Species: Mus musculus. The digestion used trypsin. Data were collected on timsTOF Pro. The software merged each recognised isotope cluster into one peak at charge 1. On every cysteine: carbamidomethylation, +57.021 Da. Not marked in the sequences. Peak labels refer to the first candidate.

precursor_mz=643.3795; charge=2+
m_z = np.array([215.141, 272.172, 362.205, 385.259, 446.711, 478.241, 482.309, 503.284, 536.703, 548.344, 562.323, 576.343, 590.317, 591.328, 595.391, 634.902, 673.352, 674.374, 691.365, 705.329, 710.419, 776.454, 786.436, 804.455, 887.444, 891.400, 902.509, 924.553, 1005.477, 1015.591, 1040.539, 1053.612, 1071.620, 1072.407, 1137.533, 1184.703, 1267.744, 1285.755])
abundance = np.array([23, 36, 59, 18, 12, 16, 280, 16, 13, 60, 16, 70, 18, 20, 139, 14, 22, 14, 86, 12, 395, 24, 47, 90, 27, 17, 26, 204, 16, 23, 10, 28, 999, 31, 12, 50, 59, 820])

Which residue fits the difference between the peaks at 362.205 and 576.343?
A difference of 214.138 is observed; it matches lysine (K) with hydroxyisobutyrylation, residue mass 214.132.

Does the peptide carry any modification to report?
Yes - hydroxyisobutyrylation on K4.

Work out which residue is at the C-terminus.
The residue is arginine (R).

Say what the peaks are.
272.172 y2 +PR, 385.259 y3 +L, 482.309 y4 +P, 595.391 y5 +L, 710.419 y6 +D, 924.553 y7 +K(hib), 1071.620 y8 +F, 1184.703 y9 +I, 215.141 b2 +TI, 362.205 b3 +F, 576.343 b4 +K(hib), 691.365 b5 +D, 804.455 b6 +L, 1053.612 y8-H2O, 673.352 b5-H2O, 786.436 b6-H2O, 548.344 a4, 776.454 a6, 1285.755 p, 590.317 int(IFK(hib)D)

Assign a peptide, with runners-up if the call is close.
TIFK(hib)DLPLPR
Conf.: 90%

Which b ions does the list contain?
b2, b3, b4, b5 and b6.

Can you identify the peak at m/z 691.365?
You are looking at b5 at m/z 691.365, which corresponds to the first 5 residues (TIFKD), charge 1+.

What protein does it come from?
Enoyl-[acyl-carrier-protein] reductase, mitochondrial (Mecr, Q9DCS3), residues 249 to 258.

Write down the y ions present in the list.
y2, y3, y4, y5, y6, y7, y8 and y9.